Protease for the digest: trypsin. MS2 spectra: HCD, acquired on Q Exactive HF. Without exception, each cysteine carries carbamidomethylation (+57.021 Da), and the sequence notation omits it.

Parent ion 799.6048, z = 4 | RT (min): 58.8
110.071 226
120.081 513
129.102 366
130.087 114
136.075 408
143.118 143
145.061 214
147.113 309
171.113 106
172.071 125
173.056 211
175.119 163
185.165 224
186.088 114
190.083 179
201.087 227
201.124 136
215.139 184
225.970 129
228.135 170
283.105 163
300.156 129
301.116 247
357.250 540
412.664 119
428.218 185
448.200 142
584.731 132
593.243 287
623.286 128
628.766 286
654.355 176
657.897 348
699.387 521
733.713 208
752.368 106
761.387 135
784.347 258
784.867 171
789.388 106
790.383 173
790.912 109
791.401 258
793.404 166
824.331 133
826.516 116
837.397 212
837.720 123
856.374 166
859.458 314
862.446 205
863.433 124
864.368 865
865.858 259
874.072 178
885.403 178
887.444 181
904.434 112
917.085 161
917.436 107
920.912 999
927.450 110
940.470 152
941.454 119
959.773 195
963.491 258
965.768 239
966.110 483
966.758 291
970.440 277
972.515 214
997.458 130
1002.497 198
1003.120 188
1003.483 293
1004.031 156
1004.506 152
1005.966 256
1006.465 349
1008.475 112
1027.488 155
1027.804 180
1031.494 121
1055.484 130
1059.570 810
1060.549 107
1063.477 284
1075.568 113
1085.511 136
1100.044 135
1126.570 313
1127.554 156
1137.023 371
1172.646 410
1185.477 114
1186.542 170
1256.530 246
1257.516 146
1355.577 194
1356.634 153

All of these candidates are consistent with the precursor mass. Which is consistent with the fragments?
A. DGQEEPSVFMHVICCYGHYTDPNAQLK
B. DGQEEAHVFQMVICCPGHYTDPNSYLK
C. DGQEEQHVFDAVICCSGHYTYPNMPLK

The answer is C. Ion types: b and y; matched: 5 for A, 5 for B and 24 for C.

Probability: 99%
Ions assigned: 110.07 -> H immonium, 120.08 -> F immonium, 129.10 -> y1-H2O, 130.09 -> y1-NH3, 136.08 -> Y immonium, 143.12 -> int. AV-CO, 145.06 -> a2, 147.11 -> y1, 171.11 -> int. AV, 173.06 -> b2, 186.09 -> int. GQ, 283.11 -> b3-H2O, 301.12 -> b3, 357.25 -> y3, 412.66 -> b7++, 584.73 -> b10-NH3++, 593.24 -> b10++, 628.77 -> b11++, 699.39 -> y6, 784.35 -> y13++, 824.33 -> b7, 862.45 -> y7, 864.37 -> y14++, 920.91 -> y15++, 963.49 -> y8, 965.77 -> y24+++, 966.11 -> y24+++ 13C, 970.44 -> y16++, 997.46 -> y17-NH3++, 1005.97 -> y17++, 1006.47 -> y17++ 13C, 1063.48 -> y18++, 1126.57 -> y9, 1137.02 -> y19++, 1185.48 -> b10, 1186.54 -> y20++, 1256.53 -> b11, 1355.58 -> b12
Another precursor seems to contribute: AEVQISIDANEAIVK, 2+, precursor 800.44. Ions: 201.09 -> b2, 300.16 -> b3, 428.22 -> b4, 859.46 -> y8, 1059.57 -> y10, 1172.65 -> y11